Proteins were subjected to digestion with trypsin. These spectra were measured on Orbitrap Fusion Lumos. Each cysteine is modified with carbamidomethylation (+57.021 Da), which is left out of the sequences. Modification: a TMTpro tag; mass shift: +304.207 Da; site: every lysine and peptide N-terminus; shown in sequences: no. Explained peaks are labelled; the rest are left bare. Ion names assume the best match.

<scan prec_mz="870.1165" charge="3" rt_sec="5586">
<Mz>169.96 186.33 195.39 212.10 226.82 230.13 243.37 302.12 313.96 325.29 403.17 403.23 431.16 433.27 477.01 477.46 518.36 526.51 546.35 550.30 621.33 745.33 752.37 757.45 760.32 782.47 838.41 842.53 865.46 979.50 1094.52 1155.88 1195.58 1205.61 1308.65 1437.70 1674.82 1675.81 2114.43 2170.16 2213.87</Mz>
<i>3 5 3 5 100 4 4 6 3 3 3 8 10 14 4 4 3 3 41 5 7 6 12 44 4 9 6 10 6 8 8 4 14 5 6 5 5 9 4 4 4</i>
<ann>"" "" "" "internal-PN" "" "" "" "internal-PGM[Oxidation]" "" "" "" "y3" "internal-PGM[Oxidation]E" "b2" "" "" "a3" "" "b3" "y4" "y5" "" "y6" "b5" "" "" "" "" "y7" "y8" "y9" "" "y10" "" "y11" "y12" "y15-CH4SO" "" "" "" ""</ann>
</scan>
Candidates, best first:
- GALPNIPGM[Oxidation]ELTDNLMAFVER (prob. 99%)
PTMs: oxidation on M9 | Theoretical neutral mass: 2607.3361 Da | Mass error: -3.2 ppm | Bond coverage: 13 of 20 | Neutral mass: 2607.328 Da | Order not shown by the fragments: G1-A2, P4-N5, I6-M9, V19-R21